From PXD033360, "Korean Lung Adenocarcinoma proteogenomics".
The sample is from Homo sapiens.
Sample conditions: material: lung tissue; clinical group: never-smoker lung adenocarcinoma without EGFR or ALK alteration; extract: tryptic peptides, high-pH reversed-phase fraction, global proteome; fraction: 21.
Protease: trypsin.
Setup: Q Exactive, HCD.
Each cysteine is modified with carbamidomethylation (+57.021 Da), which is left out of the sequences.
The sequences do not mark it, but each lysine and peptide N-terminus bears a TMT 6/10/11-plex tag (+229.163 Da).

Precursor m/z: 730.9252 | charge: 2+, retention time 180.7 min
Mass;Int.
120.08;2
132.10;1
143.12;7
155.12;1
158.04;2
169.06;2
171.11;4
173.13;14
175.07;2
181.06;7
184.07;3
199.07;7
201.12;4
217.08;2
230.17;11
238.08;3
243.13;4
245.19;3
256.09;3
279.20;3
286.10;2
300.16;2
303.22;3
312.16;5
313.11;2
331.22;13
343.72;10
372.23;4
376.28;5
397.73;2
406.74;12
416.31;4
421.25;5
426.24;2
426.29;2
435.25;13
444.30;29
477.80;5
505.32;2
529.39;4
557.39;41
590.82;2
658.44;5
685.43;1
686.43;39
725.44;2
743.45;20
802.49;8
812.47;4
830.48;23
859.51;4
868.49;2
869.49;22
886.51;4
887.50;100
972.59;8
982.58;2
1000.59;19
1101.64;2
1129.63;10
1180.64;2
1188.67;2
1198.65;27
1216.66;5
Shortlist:
- TLLEGSGLESII, probability 99%
Modified residues: only the fixed ones | Monoisotopic mass: 1459.8337 Da | Intensity explained: 81% | Bonds covered: 11 of 11 | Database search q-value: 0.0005 | Specificity: one end was not made by the enzyme | Residues whose order the peaks leave open: none
Fragment annotation:
mz,ion
132.10,y1+
143.12,int. GL-CO
171.11,int. GL
173.13,int. SI-CO
199.07,int. ES-H2O
201.12,int. SI
217.08,int. ES
230.17,cleaved tag
243.13,int. LE
245.19,y2+
300.16,int. LEG
303.22,a1+
331.22,b1+
416.31,a2+
426.29,b2-H2O+
444.30,b2+
529.39,a3+
557.39,b3+
658.44,a4+
686.43,b4+
725.44,b5-H2O+
743.45,b5+
802.49,a6+
812.47,b6-H2O+
830.48,b6+
859.51,a7+
869.49,b7-H2O+
887.50,b7+
972.59,a8+
982.58,b8-H2O+
1000.59,b8+
1101.64,a9+
1129.63,b9+
1188.67,a10+
1198.65,b10-H2O+
1216.66,b10+